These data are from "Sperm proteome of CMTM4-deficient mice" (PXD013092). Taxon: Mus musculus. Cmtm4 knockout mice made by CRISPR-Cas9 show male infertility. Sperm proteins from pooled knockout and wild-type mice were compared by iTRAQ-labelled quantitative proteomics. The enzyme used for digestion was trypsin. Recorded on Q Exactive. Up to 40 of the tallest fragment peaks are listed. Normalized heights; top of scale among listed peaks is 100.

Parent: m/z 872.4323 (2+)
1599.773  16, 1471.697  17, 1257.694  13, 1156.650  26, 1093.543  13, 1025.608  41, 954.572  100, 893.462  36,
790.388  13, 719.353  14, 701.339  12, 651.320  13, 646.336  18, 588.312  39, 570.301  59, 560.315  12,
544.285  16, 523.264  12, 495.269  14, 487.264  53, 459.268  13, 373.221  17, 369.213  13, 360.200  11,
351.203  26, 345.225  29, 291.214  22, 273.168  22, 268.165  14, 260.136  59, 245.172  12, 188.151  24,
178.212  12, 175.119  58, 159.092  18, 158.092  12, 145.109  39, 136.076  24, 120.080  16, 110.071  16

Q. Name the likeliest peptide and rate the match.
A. (+144.10)-QSYQAEGWQVFTR
P(correct): 99%

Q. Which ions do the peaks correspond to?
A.
| m/z | ion |
|---|---|
| 175.119 | y1 |
| 893.462 | y7 |
| 1093.543 | y9 |
| 1471.697 | y12 |
| 273.168 | b1 |
| 360.200 | b2 |
| 523.264 | b3 |
| 651.320 | b4 |
| 158.092 | y1-NH3 |
| 245.172 | a1 |
| 495.269 | a3 |
| 120.080 | immonium F |
| 136.076 | immonium Y |
| 159.092 | immonium W |
| 145.109 | tag ion |

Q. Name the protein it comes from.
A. Mitochondrial basic amino acids transporter (Slc25a29, Q8BL03), residues 237 to 249.